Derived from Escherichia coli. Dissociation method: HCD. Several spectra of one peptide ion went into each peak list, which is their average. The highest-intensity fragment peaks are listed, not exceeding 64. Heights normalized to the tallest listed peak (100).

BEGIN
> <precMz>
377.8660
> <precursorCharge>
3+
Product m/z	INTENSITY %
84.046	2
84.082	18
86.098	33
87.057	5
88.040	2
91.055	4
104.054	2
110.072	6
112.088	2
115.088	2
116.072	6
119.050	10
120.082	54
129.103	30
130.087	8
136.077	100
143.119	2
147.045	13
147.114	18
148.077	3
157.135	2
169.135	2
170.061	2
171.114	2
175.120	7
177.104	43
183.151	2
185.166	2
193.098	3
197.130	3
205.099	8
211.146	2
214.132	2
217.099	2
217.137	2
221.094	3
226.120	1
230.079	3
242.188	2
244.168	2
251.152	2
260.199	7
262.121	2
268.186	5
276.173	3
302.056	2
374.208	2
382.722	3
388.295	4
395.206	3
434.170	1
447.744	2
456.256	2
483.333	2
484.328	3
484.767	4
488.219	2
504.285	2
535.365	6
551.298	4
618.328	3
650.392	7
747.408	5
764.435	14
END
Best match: YGFNDFKLK
Confidence: 0.99
Lower-ranked matches: nothing close
Modifications: none; Calculated mass: 1130.5760 Da; Explained intensity: 80%; Cleavages seen: 8 of 8; Protein: Glucarate dehydratase (gudD, P0AES2); Location: 199-207
Fragment annotation:
m/z 136.077: imm(Y)
m/z 120.082: imm(F)
m/z 177.104: int(GF-CO)
m/z 86.098: imm(L/I)
m/z 129.103: y1-H2O
m/z 84.082: imm(K-NH3)
m/z 147.114: y1
m/z 764.435: y6
m/z 130.087: y1-NH3
m/z 205.099: int(GF)
m/z 260.199: y2
m/z 650.392: y5
m/z 535.365: y4
m/z 747.408: y6-NH3
m/z 268.186: y4++
m/z 87.057: imm(N)
m/z 388.295: y3
m/z 484.767: y8++
m/z 276.173: int(FK)
m/z 193.098: a2
m/z 230.079: int(ND)
m/z 221.094: b2
m/z 382.722: y6++
m/z 88.040: imm(D)
m/z 456.256: y7++
m/z 242.188: y2-H2O
m/z 262.121: int(FN)
m/z 504.285: int(DFKL)
m/z 447.744: y7-NH3++
m/z 374.208: y6-NH3++
m/z 434.170: int(GFND)